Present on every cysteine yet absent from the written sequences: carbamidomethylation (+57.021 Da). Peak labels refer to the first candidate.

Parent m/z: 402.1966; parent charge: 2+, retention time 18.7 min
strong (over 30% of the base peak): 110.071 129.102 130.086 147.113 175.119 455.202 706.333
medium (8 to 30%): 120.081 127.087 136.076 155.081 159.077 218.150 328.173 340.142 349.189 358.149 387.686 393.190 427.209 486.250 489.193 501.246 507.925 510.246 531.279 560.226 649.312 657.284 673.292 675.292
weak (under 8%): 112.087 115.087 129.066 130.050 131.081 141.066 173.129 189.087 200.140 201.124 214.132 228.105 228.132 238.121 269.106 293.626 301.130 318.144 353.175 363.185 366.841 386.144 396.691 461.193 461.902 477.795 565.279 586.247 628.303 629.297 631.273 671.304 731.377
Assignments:
110.071 → immonium H
129.102 → y1-H2O
706.333 → y6
147.113 → y1
130.086 → y1-NH3
455.202 → b4
349.189 → y3
136.076 → immonium Y
155.081 → b2
358.149 → int. GYH
218.150 → y2
489.193 → int. GYHM
486.250 → y4
649.312 → y5
127.087 → a2
393.190 → p-H2O²⁺
427.209 → a4
340.142 → int. HMA
657.284 → b6
293.626 → b5²⁺
586.247 → b5
318.144 → b3
269.106 → int. HM
201.124 → y2-NH3
301.130 → int. YH
200.140 → y2-H2O
228.105 → b4²⁺
Possible peptides:
#1 PGYHMAK (firm, 99%)
Mods: none
Formula: C36H54N10O9S
Intensity explained: 68%
Neutral mass: 802.379 Da
Cleavage: one end was not made by the enzyme

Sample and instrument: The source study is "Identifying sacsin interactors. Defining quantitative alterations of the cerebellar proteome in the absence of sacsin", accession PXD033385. The study's record names Homo sapiens and Mus musculus. Mouse cerebellum lysed in 8 M urea, in-solution trypsin digestion, label-free nLC-ESI-MS/MS on Orbitrap Exploris 480; sacsin immunoprecipitation eluates from differentiated SH-SY5Y cells analysed on Q Exactive HF. Conditions of this sample: strain: C57BL/6; material: cerebellum; genotype: Sacs knockout; extract: whole tissue lysate (8 M urea); method: Orbitrap Exploris 480. Proteins were subjected to digestion with trypsin. Precursor fragmentation: HCD.